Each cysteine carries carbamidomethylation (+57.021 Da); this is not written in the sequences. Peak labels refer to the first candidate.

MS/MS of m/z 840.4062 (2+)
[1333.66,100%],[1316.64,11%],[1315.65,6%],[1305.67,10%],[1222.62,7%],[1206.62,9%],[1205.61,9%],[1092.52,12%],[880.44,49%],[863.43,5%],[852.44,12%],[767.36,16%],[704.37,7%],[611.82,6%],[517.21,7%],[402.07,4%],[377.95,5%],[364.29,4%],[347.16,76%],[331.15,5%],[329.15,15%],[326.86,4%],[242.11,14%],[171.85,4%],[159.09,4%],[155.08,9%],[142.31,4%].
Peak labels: 1333.66 b12+, 347.16 y4+, 880.44 b8+, 767.36 b7+, 329.15 y4-H2O+, 242.11 internal PGS, 1092.52 b10+, 1316.64 b12-NH3+, 1305.67 a12+, 1206.62 b11+ isotope, 155.08 internal PG, 1205.61 b11+, 517.21 b5+, 1315.65 b12-H2O+, 331.15 b3+
Putative peptide: CGLGEIHLPDLQPGSS (highly likely, 90%)
Mods: only the fixed ones | Formula: C71H114N20O25S | Mass error: -0.4 ppm | Share of listed intensity explained: 84% | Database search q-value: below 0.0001 | Species: Ferrimicrobium acidiphilum | Measured neutral mass: 1678.798 Da | Peptide ends: one end was not made by the enzyme | Residues the ladder does not order: C1-L3, G4-E5, I6-H7, P9-D10, P13-S16

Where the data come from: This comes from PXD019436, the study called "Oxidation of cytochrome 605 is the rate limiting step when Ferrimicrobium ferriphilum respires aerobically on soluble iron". The sample was prepared from Ferrimicrobium acidiphilum DSM 19497. Recorded for this sample: strain: DSM 19497; material: cells. The sample was digested using trypsin. Acquisition details: instrument Orbitrap Fusion, fragmentation HCD.